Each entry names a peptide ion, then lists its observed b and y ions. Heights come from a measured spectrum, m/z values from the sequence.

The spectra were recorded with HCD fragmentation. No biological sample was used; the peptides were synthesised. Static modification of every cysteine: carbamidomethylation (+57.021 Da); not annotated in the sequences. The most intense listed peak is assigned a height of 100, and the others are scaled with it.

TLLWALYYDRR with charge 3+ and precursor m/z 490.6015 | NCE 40
{166.1137, 14} (y2++); {175.1190, 100} (y1); {215.1390, 74} (b2); {331.2201, 51} (y2); {386.6905, 9} (y5++);
{443.2325, 20} (y6++); {478.7511, 43} (y7++); {571.7907, 67} (y8++); {609.3104, 7} (y4); {628.3328, 68} (y9++)

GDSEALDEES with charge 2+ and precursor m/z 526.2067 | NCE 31
{106.0499, 34} (y1); {173.0557, 100} (b2); {235.0925, 37} (y2); {260.0877, 54} (b3); {479.1620, 32} (y4);
{592.2460, 31} (y5); {663.2832, 51} (y6)

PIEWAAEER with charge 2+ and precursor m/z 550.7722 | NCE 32
{175.1190, 23} (y1); {211.1441, 51} (b2); {304.1616, 15} (y2); {340.1867, 43} (b3); {433.2041, 5} (y3);
{502.2458, 2} (y8++); {504.2412, 20} (y4); {526.2660, 7} (b4); {575.2784, 35} (y5); {597.3031, 4} (b5);
{761.3577, 57} (y6); {797.3828, 2} (b7); {890.4003, 100} (y7); {1003.4843, 25} (y8)

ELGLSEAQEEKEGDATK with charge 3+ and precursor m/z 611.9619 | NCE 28
{147.1128, 7} (y1); {243.1339, 7} (b2); {248.1605, 2} (y2); {300.1554, 3} (b3); {319.1976, 3} (y3);
{439.2167, 2} (y8++); {491.2460, 3} (y5); {567.7673, 2} (y10++); {603.2858, 26} (y11++); {620.2886, 3} (y6);
{667.8071, 17} (y12++); {711.3232, 100} (y13++); {748.3835, 4} (y7); {767.8652, 7} (y14++); {796.3759, 53} (y15++);
{877.4261, 2} (y8); {1006.4688, 3} (y9)

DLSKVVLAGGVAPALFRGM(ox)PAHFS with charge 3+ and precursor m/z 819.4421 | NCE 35
{106.0499, 6} (y1); {229.1183, 42} (b2); {253.1183, 20} (y2); {272.1605, 2} (b5++); {316.1503, 27} (b3);
{390.1772, 58} (y3); {413.7553, 1} (b8++); {442.2660, 6} (b9++); {444.2453, 41} (b4); {461.2143, 3} (y4);
{470.7767, 7} (b10++); {520.3110, 4} (b11++); {543.3137, 100} (b5); {555.8295, 1} (b12++); {558.2671, 29} (y5);
{604.3559, 6} (b13++); {642.3821, 44} (b6); {673.8373, 37} (y12++); {696.4165, 2} (b15++); {709.3559, 21} (y13++);
{755.4662, 14} (b7); {758.8901, 3} (y14++); {762.3239, 2} (y7); {787.4008, 9} (y15++); {815.9116, 32} (y16++);
{826.5033, 11} (b8); {851.4301, 33} (y17++); {883.5247, 4} (b9); {907.9722, 25} (y18++); {918.4250, 2} (y8);
{940.5462, 18} (b10); {950.0297, 4} (b19++); {957.5063, 30} (y19++); {1007.0406, 8} (y20++); {1034.0746, 3} (b21++);
{1039.6146, 25} (b11); {1065.4934, 5} (y9); {1071.0880, 3} (y21++); {1102.6041, 2} (b22++); {1110.6517, 4} (b12);
{1114.6041, 3} (y22++); {1346.6674, 4} (y12)

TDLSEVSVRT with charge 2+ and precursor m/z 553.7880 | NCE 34
{120.0655, 1} (y1); {217.0819, 67} (b2); {276.1666, 7} (y2); {330.1660, 12} (b3); {375.2350, 6} (y3);
{389.2087, 1} (y7++); {417.1980, 4} (b4); {445.7507, 1} (y8++); {462.2671, 39} (y4); {494.2589, 1} (b9++);
{546.2406, 1} (b5); {561.3355, 49} (y5); {645.3090, 1} (b6); {690.3781, 41} (y6); {777.4101, 100} (y7);
{890.4942, 39} (y8); {987.5106, 1} (b9); {1005.5211, 7} (y9)